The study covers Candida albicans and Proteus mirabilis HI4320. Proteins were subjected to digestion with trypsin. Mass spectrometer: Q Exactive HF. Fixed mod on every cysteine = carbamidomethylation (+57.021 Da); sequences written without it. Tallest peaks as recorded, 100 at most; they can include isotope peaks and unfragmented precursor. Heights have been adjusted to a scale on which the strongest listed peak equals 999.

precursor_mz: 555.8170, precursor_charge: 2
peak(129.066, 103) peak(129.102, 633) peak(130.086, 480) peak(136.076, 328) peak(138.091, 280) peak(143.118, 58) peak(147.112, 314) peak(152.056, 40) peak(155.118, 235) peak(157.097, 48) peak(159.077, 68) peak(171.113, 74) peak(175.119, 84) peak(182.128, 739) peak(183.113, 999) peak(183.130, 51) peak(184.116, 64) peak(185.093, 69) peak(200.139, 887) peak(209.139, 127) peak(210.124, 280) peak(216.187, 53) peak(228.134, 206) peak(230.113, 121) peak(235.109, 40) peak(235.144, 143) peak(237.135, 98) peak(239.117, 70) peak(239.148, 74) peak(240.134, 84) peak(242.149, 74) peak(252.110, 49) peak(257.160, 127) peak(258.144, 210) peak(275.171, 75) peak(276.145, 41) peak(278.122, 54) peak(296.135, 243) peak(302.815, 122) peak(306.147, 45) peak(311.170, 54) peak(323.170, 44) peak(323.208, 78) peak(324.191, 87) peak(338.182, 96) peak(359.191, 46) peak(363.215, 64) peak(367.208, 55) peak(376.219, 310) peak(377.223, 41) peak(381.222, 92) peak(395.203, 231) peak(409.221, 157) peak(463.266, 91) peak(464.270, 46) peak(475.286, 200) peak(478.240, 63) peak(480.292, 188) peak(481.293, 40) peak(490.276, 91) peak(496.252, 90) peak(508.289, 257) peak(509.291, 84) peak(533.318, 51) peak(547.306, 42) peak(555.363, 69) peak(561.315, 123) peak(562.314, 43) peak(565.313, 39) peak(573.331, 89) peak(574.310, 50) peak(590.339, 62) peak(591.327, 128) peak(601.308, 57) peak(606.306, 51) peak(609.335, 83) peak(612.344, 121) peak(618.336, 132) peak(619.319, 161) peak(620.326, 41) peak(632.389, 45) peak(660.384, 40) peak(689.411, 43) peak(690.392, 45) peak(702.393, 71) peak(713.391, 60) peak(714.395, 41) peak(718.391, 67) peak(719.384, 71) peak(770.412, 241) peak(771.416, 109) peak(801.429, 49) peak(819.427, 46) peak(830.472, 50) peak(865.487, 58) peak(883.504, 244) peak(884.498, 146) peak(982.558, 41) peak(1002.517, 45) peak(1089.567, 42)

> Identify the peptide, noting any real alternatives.
QVLGTHVTQK (0.99)

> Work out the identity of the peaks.
a(2) = 200.139 | y(1)-H2O = 129.102 | y(1)-NH3 = 130.086 | y(1) = 147.112 | y(3) = 376.219 | b(2)-H2O = 210.124 | y(8) = 883.504 | internal GTH = 296.135 | y(7) = 770.412 | internal GTHV = 395.203 | y(2)-NH3 = 258.144 | b(2) = 228.134 | y(4) = 475.286 | b(6)-NH3 = 619.319 | internal LGTH = 409.221 | b(6)-H2O = 618.336 | y(2)-H2O = 257.160 | y(5) = 612.344 | y(7) M+1 = 771.416 | internal THV = 338.182 | b(3)-NH3 = 324.191 | b(3)-H2O = 323.208 | y(2) = 275.171 | b(7)-NH3 = 718.391 | y(6) = 713.391 | y(8)-H2O = 865.487 | internal GTH-H2O = 278.122 | b(8)-NH3 = 819.427 | y(3)-NH3 = 359.191 | precursor-NH3(2+) = 547.306 | y(9) = 982.558 | y(3) M+1 = 377.223 | b(6)-NH3 M+1 = 620.326 | y(6) M+1 = 714.395

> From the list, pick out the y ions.
y1, y2, y3, y4, y5, y6, y7, y8 and y9.

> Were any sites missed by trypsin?
No.

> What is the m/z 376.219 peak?
m/z 376.219 is labelled y(3), which refers to the last 3 residues (TQK), charge 1+.